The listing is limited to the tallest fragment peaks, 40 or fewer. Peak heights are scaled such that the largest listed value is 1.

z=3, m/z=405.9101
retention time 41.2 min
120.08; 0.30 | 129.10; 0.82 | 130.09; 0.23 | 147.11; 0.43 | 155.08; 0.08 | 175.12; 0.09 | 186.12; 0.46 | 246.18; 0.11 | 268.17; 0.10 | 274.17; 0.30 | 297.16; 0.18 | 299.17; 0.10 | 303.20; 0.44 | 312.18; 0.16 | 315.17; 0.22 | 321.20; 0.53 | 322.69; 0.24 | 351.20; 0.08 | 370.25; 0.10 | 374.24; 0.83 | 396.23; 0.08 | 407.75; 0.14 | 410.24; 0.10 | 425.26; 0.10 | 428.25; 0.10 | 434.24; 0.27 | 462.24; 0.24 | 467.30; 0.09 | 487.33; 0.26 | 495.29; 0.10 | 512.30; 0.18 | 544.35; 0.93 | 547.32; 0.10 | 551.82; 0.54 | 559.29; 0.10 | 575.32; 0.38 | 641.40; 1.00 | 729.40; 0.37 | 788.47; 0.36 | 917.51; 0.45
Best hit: [+42.0106]-KKEFPGLAGVK - secure, 99%
PTMs: acetylation on the N-terminus
Mass error: +5.1 ppm
Share of listed intensity explained: 70%
Protein match: Thioredoxin domain-containing protein 5 (TXNDC5, Q8NBS9)
Precursor neutral mass: 1214.708 Da
Fragment annotation:
immonium F 120.08
y1-H2O 129.10
y1-NH3 130.09
y1 147.11
int(PG) 155.08
y2 246.18
int(PGL) 268.17
int(GLAG) 299.17
y3 303.20
y7++ 321.20
y4 374.24
int(PGLAG) 396.23
b3-H2O 410.24
b3 428.25
y5 487.33
int(PGLAGV) 495.29
y6 544.35
a4 547.32
b4 575.32
y7 641.40
b6 729.40
y8 788.47
y9 917.51

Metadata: Species of origin: Homo sapiens. The technique used to fragment the peptides was HCD.